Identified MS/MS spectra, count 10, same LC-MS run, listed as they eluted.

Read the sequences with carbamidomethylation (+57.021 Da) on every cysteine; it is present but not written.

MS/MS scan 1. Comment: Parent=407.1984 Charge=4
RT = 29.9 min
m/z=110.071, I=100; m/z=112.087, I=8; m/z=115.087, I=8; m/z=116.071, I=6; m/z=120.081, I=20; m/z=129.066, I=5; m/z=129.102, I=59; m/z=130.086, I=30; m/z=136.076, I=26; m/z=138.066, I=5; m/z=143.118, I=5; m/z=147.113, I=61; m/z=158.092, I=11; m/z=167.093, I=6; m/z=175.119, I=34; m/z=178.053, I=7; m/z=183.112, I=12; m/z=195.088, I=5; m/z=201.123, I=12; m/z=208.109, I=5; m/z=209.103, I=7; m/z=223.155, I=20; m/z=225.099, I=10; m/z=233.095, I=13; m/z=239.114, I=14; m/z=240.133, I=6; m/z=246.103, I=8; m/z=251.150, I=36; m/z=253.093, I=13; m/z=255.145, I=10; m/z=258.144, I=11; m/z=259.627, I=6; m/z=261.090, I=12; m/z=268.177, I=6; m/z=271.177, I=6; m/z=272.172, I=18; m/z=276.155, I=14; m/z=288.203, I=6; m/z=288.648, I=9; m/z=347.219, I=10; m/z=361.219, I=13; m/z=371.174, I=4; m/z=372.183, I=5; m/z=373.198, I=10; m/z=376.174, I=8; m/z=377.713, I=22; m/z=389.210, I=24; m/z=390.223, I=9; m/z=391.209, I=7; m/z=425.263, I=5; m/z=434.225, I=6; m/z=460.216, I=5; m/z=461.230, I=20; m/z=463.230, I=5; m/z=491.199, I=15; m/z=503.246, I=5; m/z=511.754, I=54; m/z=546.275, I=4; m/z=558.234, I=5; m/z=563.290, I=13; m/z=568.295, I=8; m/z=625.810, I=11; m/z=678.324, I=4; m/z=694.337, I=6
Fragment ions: 110.071 H immonium; 511.754 y_8++; 175.119 y_1; 136.076 Y immonium; 461.230 y_7++; 272.172 y_2; 491.199 b_4; 239.114 b_2; 563.290 y_4; 253.093 int. HD; 625.810 y_10++; 158.092 y_1-NH3; 255.145 y_2-NH3; 225.099 int. HD-CO; 568.295 y_9++; 246.103 b_4++; 112.087 R-NH3 immonium; 376.174 b_3; 694.337 y_11++; 463.230 y_11+++; 503.246 y_8-NH3++; 460.216 int. TSRD; 678.324 y_5
Candidate sequences:
  THHDITSRDQYPR: 0.99
Order not fixed by the main ion series: T1-H2, S7-R8, Q10-Y11

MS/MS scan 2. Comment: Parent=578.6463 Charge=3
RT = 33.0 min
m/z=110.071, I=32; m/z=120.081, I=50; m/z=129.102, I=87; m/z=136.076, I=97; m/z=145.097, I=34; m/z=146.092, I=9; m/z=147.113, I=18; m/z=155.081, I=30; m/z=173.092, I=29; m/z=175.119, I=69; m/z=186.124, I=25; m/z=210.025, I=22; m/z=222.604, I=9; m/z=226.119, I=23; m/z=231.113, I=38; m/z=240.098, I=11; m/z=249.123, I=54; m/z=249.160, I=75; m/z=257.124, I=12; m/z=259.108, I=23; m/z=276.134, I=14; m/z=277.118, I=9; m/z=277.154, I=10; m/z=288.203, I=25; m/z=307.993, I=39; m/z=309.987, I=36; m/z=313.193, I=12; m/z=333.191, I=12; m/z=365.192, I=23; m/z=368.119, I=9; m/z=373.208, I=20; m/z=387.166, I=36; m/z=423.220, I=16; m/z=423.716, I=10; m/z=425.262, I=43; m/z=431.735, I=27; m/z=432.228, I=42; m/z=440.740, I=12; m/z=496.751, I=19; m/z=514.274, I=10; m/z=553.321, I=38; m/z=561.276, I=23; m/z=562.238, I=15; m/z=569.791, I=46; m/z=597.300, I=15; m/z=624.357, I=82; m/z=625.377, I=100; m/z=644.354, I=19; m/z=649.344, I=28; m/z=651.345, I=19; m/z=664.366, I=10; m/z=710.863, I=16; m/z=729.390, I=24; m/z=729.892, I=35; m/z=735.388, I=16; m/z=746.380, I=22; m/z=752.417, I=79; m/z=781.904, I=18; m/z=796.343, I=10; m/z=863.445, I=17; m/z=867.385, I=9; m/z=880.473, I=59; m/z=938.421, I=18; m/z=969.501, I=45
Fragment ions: 136.076 Y immonium; 129.102 y_1-H2O; 249.160 a_2; 120.081 F immonium; 969.501 y_8; 729.892 b_13++; 729.390 y_13++; 373.208 y_3; 651.345 y_11++; 147.113 y_1; 597.300 int. PENQK; 333.191 int. FGK; 277.154 b_2
Candidate sequences:
  YIGVFGKPENQKPEK: 0.90
Order not fixed by the main ion series: Y1-I2, G3-V4, F5-K7, P8-K12
Looks chimeric with: EFQQAQHLR, 2+, precursor 578.80. Ions: 175.119 y_1; 277.118 b_2; 288.203 y_2; 425.262 y_3; 553.321 y_4; 624.357 y_5; 752.417 y_6; 880.473 y_7

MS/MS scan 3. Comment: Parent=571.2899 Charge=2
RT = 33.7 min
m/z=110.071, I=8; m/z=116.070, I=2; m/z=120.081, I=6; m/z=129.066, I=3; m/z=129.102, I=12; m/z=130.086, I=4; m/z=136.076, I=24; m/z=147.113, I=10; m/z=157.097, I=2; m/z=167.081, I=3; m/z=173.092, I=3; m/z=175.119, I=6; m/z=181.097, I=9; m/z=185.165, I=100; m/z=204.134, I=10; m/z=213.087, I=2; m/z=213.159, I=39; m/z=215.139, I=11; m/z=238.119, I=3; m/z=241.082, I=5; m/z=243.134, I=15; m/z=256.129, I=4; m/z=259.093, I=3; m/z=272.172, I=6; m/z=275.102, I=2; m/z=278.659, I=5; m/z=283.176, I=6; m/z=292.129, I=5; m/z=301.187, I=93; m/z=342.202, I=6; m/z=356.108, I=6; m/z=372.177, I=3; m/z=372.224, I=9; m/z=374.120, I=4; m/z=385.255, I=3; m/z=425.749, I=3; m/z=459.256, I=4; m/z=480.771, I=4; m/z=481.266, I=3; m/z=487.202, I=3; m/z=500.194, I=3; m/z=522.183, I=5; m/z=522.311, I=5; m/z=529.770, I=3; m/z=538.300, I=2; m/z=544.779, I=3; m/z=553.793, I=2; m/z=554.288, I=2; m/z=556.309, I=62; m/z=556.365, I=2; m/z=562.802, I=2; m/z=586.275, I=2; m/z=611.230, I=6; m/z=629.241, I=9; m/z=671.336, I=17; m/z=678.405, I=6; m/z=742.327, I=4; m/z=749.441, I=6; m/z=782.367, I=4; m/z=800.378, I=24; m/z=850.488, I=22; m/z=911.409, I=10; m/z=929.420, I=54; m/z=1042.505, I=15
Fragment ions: 185.165 a_2; 301.187 y_3; 556.309 y_6; 929.420 y_9; 213.159 b_2; 800.378 y_8; 671.336 y_7; 243.134 int. LE; 1042.505 y_10; 129.102 y_1-H2O; 215.139 int. LE-CO; 147.113 y_1; 911.409 y_9-H2O; 204.134 y_2; 372.224 y_4; 283.176 y_3-H2O; 342.202 b_3; 356.108 int. EED-H2O; 278.659 y_6++; 241.082 int. EE-H2O; 374.120 int. EED; 459.256 y_5; 782.367 y_8-H2O; 256.129 int. PSA; 130.086 y_1-NH3; 238.119 int. PSA-H2O; 259.093 int. EE; 372.177 int. LEE; 487.202 int. LEED; 213.087 int. DP; 538.300 y_6-H2O; 586.275 b_5
Candidate sequences:
  VLEEDPSAPGK: 0.99
Order not fixed by the main ion series: none

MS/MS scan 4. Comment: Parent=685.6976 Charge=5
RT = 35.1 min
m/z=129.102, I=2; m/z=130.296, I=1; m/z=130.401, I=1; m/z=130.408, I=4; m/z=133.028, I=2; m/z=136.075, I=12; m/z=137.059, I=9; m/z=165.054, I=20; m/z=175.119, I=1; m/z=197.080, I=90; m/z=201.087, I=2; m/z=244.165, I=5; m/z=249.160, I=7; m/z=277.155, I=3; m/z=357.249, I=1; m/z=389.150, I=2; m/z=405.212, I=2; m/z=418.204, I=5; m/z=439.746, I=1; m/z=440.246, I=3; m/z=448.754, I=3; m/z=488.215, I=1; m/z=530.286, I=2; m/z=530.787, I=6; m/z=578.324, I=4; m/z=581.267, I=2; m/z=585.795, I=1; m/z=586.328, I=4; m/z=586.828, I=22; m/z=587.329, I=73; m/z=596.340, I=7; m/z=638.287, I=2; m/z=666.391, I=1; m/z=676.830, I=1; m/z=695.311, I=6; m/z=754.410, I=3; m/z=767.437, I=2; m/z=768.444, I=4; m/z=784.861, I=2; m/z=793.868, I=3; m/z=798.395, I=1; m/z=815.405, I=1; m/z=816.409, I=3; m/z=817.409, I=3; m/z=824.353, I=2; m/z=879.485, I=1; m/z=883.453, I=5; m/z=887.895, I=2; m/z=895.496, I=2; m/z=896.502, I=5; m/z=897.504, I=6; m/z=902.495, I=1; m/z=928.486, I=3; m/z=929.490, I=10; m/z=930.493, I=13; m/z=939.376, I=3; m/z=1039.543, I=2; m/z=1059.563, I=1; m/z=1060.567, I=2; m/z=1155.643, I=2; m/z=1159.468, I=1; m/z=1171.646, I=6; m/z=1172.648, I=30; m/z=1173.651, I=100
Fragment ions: 136.075 Y immonium; 695.311 y_7; 418.204 y_4; 793.868 b_15++; 939.376 y_9; 638.287 y_6; 824.353 y_8; 887.895 b_17++; 784.861 b_15-H2O++; 581.267 y_5; 1159.468 y_11; 175.119 y_1
Candidate sequences:
  EKLPGHHDQSGQSQGMGMGTTTGYDEGGYGGER: 0.90
Order not fixed by the main ion series: E1-G15, M16-G17, M18-T22, G23-Y24, G30-E32

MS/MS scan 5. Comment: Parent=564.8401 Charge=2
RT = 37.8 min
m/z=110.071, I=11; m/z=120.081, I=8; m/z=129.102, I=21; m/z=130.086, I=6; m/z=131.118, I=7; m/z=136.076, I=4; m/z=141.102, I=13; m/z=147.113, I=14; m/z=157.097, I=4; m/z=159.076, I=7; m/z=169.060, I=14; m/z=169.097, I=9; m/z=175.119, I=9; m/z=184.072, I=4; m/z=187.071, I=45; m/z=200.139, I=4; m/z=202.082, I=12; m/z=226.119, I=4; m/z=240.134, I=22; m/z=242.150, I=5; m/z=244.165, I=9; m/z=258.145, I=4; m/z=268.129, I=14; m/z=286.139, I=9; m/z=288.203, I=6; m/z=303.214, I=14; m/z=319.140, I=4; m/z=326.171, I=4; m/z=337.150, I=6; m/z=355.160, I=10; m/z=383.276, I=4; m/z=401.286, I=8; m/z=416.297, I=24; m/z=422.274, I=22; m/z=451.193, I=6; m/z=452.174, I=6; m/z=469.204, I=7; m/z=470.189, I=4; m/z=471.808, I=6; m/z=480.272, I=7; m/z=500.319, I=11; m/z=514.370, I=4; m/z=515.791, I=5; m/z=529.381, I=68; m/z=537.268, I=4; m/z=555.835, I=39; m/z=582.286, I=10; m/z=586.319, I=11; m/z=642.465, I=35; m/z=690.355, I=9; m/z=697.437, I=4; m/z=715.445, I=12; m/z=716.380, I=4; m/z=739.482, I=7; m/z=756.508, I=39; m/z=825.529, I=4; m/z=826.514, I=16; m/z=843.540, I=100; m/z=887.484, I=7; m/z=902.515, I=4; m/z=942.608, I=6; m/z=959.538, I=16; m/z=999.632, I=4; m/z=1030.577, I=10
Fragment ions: 843.540 y_7; 529.381 y_4; 187.071 b_2; 555.835 p-H2O++; 756.508 y_6; 642.465 y_5; 416.297 y_3; 422.274 y_7++; 129.102 y_1-H2O; 826.514 y_7-NH3; 268.129 b_3-H2O; 303.214 y_2; 169.060 b_2-H2O; 147.113 y_1; 202.082 int. SN; 500.319 y_9++; 582.286 b_6-H2O; 355.160 b_4-H2O; 286.139 b_3; 159.076 a_2; 739.482 y_6-NH3; 469.204 b_5-H2O; 471.808 y_8++; 942.608 y_8; 130.086 y_1-NH3; 470.189 b_5-NH3; 383.276 int. ILR; 825.529 y_7-H2O; 184.072 int. SN-H2O; 157.097 int. GV; 258.145 a_3; 999.632 y_9
Candidate sequences:
  EGVSNIILRK: 0.99
Order not fixed by the main ion series: none

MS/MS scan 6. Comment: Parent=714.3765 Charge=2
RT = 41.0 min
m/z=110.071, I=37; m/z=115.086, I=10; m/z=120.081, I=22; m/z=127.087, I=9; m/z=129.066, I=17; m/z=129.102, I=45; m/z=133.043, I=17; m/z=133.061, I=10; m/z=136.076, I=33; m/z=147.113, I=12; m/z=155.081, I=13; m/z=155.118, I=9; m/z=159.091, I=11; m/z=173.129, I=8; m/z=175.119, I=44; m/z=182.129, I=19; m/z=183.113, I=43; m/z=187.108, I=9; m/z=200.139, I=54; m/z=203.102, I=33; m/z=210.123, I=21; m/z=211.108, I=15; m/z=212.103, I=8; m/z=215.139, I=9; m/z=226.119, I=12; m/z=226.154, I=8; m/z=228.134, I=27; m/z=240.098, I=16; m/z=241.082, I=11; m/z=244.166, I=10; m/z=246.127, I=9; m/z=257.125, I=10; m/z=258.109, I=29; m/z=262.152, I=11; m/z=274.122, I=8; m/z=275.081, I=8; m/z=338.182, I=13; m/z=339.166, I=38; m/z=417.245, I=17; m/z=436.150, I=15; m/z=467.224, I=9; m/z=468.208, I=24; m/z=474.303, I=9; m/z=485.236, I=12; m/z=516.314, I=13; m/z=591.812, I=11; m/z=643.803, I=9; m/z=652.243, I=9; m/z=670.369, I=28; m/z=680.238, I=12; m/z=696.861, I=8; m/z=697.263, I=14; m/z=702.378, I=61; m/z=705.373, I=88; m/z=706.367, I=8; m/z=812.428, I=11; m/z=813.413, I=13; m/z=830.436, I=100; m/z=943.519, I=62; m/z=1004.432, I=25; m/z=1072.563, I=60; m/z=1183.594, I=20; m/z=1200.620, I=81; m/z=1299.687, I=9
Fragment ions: 830.436 y_7; 705.373 p-H2O++; 1200.620 y_10; 943.519 y_8; 702.378 y_6; 1072.563 y_9; 200.139 a_2; 175.119 y_1; 339.166 b_3-NH3; 258.109 int. QE; 228.134 b_2; 468.208 b_4-NH3; 210.123 b_2-H2O; 1183.594 y_10-NH3; 417.245 y_3; 240.098 int. QE-H2O; 211.108 b_2-NH3; 516.314 y_4; 338.182 b_3-H2O; 813.413 y_7-NH3; 485.236 b_4; 591.812 y_10-H2O++; 812.428 y_7-H2O; 1299.687 y_11; 467.224 b_4-H2O
Candidate sequences:
  QVQEIQGEVLER: 0.99
Order not fixed by the main ion series: G7-E8, L10-E11

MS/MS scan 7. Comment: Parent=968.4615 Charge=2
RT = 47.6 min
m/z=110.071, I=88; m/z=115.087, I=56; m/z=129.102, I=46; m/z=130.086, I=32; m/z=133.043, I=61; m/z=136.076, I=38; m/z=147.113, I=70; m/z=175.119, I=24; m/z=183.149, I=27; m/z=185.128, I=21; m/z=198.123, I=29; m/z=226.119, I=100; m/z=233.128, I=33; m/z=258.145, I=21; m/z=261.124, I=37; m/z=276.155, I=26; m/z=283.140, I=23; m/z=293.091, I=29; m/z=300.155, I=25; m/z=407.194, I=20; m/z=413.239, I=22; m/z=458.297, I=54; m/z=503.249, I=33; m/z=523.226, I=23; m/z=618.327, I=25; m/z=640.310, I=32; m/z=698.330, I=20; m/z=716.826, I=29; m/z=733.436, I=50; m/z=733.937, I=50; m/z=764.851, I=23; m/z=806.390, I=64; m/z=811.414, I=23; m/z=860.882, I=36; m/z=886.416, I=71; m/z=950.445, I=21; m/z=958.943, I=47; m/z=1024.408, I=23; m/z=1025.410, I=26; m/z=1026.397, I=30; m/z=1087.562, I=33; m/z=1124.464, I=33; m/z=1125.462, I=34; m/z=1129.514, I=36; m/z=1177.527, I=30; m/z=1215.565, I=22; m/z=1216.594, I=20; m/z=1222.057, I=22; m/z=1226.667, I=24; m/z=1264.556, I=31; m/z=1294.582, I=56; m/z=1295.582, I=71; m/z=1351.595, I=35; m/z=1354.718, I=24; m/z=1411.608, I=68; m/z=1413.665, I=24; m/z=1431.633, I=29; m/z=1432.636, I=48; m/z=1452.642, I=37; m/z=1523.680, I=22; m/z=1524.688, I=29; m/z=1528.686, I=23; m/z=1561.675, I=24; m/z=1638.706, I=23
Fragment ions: 1452.642 y_14; 1351.595 y_13; 1264.556 y_12; 1177.527 y_11; 1524.688 y_15 isotope; 175.119 y_1; 1638.706 y_16; 1523.680 y_15; 413.239 b_4; 185.128 b_2
Candidate sequences:
  ALIDATSSGSDLEEESGVR: 0.90
Order not fixed by the main ion series: A1-L2, G9-V18

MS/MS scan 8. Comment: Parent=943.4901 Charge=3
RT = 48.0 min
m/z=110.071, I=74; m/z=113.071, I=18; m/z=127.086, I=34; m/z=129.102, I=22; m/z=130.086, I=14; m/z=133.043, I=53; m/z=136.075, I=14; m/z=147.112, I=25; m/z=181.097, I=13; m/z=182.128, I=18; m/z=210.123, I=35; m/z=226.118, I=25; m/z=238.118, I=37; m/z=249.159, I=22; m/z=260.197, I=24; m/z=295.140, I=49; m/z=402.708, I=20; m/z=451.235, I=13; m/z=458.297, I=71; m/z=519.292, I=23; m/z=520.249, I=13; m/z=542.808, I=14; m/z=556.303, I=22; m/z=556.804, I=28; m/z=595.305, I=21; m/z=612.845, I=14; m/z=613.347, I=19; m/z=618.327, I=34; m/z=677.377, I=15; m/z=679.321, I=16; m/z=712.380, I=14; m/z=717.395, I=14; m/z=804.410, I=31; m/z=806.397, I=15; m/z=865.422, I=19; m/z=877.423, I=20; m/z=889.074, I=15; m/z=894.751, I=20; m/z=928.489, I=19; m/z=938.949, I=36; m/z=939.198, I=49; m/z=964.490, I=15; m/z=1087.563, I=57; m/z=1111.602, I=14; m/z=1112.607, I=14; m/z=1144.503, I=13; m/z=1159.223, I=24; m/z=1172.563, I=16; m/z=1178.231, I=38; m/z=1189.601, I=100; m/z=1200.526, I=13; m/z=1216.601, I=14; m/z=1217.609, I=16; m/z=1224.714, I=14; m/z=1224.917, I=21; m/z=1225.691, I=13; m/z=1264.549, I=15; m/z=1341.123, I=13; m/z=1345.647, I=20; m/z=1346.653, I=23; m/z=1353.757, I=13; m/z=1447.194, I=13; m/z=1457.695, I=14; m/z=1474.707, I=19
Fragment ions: 1189.601 y_10; 110.071 H immonium; 133.043 C(cam) immonium; 147.112 y_1; 519.292 y_4; 249.159 a_2; 129.102 y_1-H2O; 595.305 y_10++; 865.422 y_7; 928.489 b_8; 679.321 y_5; 964.490 y_8; 130.086 y_1-NH3; 136.075 Y immonium; 712.380 int. PKVCNI
Candidate sequences:
  IYQTATHLPKVCNIPQVSVCPFQK: 0.90
Order not fixed by the main ion series: I1-L8, P9-I14, P15-Q16, S18-V19, P21-Q23

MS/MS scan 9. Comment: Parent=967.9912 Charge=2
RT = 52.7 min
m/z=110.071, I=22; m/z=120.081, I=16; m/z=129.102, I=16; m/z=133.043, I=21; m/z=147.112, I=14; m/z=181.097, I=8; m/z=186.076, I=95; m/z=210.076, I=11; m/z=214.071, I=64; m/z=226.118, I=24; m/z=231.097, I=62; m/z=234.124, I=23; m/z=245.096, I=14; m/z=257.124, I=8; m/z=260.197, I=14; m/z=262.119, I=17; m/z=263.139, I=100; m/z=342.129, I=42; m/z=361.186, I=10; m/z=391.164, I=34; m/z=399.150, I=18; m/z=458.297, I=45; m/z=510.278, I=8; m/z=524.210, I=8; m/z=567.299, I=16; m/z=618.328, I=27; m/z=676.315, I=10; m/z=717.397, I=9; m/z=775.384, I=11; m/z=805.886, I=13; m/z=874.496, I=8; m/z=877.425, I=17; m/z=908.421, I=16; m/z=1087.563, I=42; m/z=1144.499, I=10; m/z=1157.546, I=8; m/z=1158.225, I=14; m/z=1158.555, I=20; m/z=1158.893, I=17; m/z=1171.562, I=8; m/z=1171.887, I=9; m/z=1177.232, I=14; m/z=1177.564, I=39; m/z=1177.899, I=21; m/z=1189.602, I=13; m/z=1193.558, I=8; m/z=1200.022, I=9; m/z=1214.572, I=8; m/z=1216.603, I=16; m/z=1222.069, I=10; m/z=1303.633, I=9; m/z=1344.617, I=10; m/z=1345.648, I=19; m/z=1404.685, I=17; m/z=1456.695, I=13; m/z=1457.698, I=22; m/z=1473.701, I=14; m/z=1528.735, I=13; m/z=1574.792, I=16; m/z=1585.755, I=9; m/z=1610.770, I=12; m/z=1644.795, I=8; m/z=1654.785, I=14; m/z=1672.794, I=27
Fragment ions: 1087.563 y_10; 234.124 a_2; 1404.685 y_13; 262.119 b_2; 129.102 y_1-H2O; 1574.792 y_15; 120.081 F immonium; 147.112 y_1; 775.384 y_7; 361.186 b_3; 676.315 y_6; 1303.633 y_12
Candidate sequences:
  NFVGLTTDQAIVAEEEAK: 0.90
Order not fixed by the main ion series: N1-F2, G4-L5, T7-D8, Q9-I11, A13-A17

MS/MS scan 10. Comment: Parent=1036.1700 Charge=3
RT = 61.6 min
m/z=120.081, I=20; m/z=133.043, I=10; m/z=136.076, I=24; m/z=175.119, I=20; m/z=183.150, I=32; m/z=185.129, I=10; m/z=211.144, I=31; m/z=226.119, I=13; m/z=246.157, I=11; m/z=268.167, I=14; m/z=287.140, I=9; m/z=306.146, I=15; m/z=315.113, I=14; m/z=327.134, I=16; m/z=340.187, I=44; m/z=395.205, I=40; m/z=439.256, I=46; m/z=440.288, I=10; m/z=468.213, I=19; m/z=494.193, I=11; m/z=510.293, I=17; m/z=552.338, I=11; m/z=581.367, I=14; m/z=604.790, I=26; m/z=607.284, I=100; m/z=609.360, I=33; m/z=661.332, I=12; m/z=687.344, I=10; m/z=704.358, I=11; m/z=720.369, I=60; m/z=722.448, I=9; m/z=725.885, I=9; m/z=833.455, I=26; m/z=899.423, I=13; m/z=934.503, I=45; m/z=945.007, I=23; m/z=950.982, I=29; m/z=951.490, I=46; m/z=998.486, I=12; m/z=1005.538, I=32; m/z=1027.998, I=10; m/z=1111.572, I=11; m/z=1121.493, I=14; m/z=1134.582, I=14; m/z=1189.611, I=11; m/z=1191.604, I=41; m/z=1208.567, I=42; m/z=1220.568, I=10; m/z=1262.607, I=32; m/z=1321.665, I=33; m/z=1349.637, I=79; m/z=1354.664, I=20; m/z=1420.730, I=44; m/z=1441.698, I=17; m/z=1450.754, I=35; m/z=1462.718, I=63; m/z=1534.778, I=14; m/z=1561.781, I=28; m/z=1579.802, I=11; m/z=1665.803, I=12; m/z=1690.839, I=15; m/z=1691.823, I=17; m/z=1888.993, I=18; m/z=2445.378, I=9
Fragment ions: 607.284 y_5; 720.369 y_6; 439.256 int. LLPD; 934.503 y_8; 1420.730 b_13; 1208.567 b_11; 1191.604 y_11; 395.205 y_3; 1321.665 b_12; 1005.538 y_9; 183.150 int. LP-CO; 211.144 int. LP; 604.790 b_11++; 833.455 y_7; 136.076 Y immonium; 1354.664 y_12; 175.119 y_1; 1441.698 y_13; 1134.582 y_10; 1534.778 b_14; 998.486 y_18-H2O++; 661.332 b_12++; 1665.803 b_15; 185.129 b_2; 133.043 C(cam) immonium; 440.288 b_5
Candidate sequences:
  ALIAALEHNCDLVNMSYGEATLLPDYGR: 0.99
Order not fixed by the main ion series: A1-L2, I3-A5, L6-D11, P24-D25, Y26-G27

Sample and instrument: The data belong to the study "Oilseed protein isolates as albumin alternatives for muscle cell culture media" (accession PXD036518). The sample: organism: Brassica napus; material: rapeseed protein isolate; extract: alkaline extraction, acid precipitation, soluble at pH 7.2, ultrafiltration 3 kDa. Digestion of the proteins employed trypsin. Precursors were fragmented using HCD; instrument: Orbitrap Exploris 480.